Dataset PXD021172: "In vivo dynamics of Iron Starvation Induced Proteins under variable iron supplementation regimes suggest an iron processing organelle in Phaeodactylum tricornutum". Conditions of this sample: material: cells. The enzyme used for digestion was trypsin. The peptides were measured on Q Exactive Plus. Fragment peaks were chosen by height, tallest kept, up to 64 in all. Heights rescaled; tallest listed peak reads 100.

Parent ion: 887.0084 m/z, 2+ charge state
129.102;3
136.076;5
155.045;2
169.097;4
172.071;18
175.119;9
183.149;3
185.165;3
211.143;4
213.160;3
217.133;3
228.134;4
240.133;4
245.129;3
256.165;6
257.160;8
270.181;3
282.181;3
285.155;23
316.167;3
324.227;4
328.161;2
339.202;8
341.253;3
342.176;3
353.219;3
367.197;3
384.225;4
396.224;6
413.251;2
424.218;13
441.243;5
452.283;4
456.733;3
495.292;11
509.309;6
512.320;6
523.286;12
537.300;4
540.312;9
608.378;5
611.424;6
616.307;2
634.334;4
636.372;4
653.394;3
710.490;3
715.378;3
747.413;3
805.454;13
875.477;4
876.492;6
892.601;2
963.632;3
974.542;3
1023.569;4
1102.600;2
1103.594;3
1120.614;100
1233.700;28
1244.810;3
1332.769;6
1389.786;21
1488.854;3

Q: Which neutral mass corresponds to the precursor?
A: 1772.002 Da, where the mass equals 2 times (m/z − 1.00728).

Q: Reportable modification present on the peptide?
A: No, none to report.

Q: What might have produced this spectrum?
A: GNIVGVLPFAPFSVLSR (0.98)

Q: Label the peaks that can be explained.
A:
m/z 175.119: y1
m/z 805.454: y7
m/z 876.492: y8
m/z 1023.569: y9
m/z 1120.614: y10
m/z 1233.700: y11
m/z 1332.769: y12
m/z 1389.786: y13
m/z 1488.854: y14
m/z 172.071: b2
m/z 285.155: b3
m/z 384.225: b4
m/z 441.243: b5
m/z 540.312: b6
m/z 653.394: b7
m/z 1102.600: y10-18
m/z 1103.594: y10-17
m/z 155.045: b2-17
m/z 367.197: b4-17
m/z 424.218: b5-17
m/z 523.286: b6-17
m/z 636.372: b7-17
m/z 257.160: a3
m/z 413.251: a5
m/z 512.320: a6
m/z 169.097: internal-AP
m/z 183.149: internal-LP-28
m/z 185.165: internal-IV-28
m/z 211.143: internal-LP
m/z 213.160: internal-IV
m/z 217.133: internal-PF-28
m/z 228.134: internal-NI
m/z 245.129: internal-PF
m/z 256.165: internal-VGV
m/z 270.181: internal-IVG
m/z 316.167: internal-PFA

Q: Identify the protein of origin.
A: Calcium load-activated calcium channel (PTTT1_LOCUS31223, A0A8J9X3X5), residues 126 to 142.